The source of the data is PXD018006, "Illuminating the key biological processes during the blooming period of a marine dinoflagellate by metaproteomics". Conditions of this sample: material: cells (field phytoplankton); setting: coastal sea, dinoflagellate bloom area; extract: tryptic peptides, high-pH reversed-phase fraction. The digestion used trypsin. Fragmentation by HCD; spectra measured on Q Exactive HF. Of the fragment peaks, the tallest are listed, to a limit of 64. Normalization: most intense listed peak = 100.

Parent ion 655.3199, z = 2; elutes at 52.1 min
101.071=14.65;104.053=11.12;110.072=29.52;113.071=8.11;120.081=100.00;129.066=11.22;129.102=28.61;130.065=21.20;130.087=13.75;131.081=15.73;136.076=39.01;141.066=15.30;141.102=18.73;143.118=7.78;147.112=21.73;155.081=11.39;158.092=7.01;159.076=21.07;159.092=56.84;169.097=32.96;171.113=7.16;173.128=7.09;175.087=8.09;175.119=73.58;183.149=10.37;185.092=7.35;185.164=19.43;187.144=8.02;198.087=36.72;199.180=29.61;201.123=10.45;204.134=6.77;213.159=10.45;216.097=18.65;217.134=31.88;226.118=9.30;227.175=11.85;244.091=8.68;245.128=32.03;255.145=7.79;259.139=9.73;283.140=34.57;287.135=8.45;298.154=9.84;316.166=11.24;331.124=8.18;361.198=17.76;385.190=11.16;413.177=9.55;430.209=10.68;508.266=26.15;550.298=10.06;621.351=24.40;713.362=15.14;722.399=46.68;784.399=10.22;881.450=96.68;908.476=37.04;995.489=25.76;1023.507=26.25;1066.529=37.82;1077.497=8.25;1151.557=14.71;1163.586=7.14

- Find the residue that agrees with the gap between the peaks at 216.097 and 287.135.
  The gap amounts to 71.038; the matching residue is alanine (A) at residue mass 71.037.

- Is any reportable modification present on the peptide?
  No, nothing to report.

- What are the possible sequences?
  ASGADWTLFWR
Est. probability: 0.99

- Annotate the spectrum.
  F immonium = 120.081, y1 = 175.119, W immonium = 159.092, y5 = 722.399, y6 = 908.476, b3-H2O = 198.087, y7 = 1023.507, y3 = 508.266, y4 = 621.351, b2 = 159.076, b3 = 216.097, y2 = 361.198, a2 = 131.081, b2-H2O = 141.066, y9 = 1151.557, int GA-CO = 101.071, int GA = 129.066, a4 = 259.139, int GAD = 244.091, b4 = 287.135, int SGAD = 331.124, y1-NH3 = 158.092

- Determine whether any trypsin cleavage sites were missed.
  No missed sites.

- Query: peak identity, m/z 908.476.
  The peak at m/z 908.476 is assigned to y6, which represents the last 6 residues (WTLFWR), charge 1+.